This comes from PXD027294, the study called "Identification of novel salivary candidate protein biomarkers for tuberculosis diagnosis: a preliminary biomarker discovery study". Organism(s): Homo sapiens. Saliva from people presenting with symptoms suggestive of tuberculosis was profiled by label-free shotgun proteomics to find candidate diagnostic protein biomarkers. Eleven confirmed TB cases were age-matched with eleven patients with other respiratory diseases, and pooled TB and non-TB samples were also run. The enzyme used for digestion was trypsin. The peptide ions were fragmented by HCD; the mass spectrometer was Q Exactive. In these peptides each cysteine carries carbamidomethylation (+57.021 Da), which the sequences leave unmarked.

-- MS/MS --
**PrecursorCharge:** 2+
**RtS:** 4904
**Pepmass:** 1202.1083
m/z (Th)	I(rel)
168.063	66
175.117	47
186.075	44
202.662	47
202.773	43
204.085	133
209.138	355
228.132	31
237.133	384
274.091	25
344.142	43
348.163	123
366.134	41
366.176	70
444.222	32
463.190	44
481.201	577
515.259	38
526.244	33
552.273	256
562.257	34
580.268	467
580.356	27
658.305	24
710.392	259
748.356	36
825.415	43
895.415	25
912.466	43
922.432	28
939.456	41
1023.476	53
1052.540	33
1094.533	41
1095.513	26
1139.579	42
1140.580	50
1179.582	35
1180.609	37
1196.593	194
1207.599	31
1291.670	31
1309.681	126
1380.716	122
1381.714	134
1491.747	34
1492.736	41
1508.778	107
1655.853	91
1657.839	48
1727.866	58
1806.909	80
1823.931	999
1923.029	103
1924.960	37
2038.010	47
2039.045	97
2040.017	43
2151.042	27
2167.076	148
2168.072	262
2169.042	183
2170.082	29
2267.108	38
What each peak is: 175.117 = y1, 710.392 = y5, 825.415 = y6, 939.456 = y7, 1052.540 = y8, 1139.579 = y9, 1196.593 = y10, 1309.681 = y11, 1380.716 = y12, 1508.778 = y13, 1655.853 = y14, 1823.931 = y16, 912.466 = y16++, 1923.029 = y17, 2038.010 = y18, 2167.076 = y19, 237.133 = b2, 366.176 = b3, 481.201 = b4, 580.268 = b5, 748.356 = b7, 895.415 = b8, 1023.476 = b9, 1094.533 = b10, 1207.599 = b11, 1806.909 = b17, 922.432 = y7-NH3, 1179.582 = y10-NH3, 1291.670 = y11-H2O, 1491.747 = y13-NH3, 348.163 = b3-H2O, 463.190 = b4-H2O, 562.257 = b5-H2O, 209.138 = a2, 552.273 = a5, 228.132 = int(LN), 344.142 = int(VED), 444.222 = int(PAFQ), 515.259 = int(PAFQA), 1140.580 = y9 isotope, 1381.714 = y12 isotope, 2168.072 = y19 isotope
Leading candidate: HVEDVPAFQALGSLNDLQFFR
Certainty: 99%
Modified residues: none; Elemental formula: C110H163N29O32; Mass error: +0.1 ppm; Explained intensity: 83%; Bond coverage: 16 of 20; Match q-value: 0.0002; Taxon: Homo sapiens; Observed mass: 2402.202 Da; Order not fixed by the main ion series: H1-V2, P6-A7, Q18-F20